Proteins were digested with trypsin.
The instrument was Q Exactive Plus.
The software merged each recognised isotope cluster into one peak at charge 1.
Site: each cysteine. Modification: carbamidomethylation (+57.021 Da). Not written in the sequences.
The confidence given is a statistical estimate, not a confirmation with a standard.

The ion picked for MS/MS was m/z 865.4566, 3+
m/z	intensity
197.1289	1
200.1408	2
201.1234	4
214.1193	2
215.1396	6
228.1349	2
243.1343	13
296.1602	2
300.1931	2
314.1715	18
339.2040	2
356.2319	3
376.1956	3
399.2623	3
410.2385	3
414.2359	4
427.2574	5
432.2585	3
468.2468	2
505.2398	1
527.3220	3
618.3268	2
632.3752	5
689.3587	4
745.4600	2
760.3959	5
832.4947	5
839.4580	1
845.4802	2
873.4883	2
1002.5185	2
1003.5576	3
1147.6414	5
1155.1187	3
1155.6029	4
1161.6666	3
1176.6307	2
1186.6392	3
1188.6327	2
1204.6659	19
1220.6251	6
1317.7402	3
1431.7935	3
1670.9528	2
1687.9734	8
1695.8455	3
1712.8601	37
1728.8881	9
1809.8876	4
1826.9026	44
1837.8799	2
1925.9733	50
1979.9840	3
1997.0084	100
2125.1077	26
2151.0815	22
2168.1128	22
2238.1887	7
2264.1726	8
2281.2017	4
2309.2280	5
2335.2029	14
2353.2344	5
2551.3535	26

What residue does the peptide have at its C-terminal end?
Arginine (R).

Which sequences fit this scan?
LEALK[Carbamyl]AVNPNIRDDELAAIESNR (fairly high)

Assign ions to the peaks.
1997.01 is y18+, 1925.97 is y17+, 1826.90 is y16+, 1712.86 is y15+, 2168.11 is y19+, 2151.08 is y19-NH3+, 314.17 is b3+, 2335.20 is y21-NH3+, 243.13 is b2+, 2264.17 is y20-NH3+, 215.14 is a2+, 760.40 is y7+, 427.26 is b4+, 1809.89 is y16-NH3+, 2281.20 is y20+, 689.36 is y6+, 1979.98 is y18-NH3+, 399.26 is a4+, 1695.85 is y15-NH3+, 376.20 is y3+, 356.23 is int(ALK[Carbamyl]), 1176.63 is y21++, 214.12 is int(VN), 618.33 is y5+, 1002.52 is y9+, 200.14 is int(NI-CO), 873.49 is y8+, 228.13 is int(NI), 296.16 is b3-H2O+, 505.24 is y4+

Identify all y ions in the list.
y3, y4, y5, y6, y7, y8, y9, y15, y16, y17, y18, y19, y20 and y21.

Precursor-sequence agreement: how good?
The calculated m/z is 865.4559, so the error is +0.8 ppm.

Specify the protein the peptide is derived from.
RNA polymerase-associated protein RapA (rapA, A0A7H8U9C5), residues 921 to 943.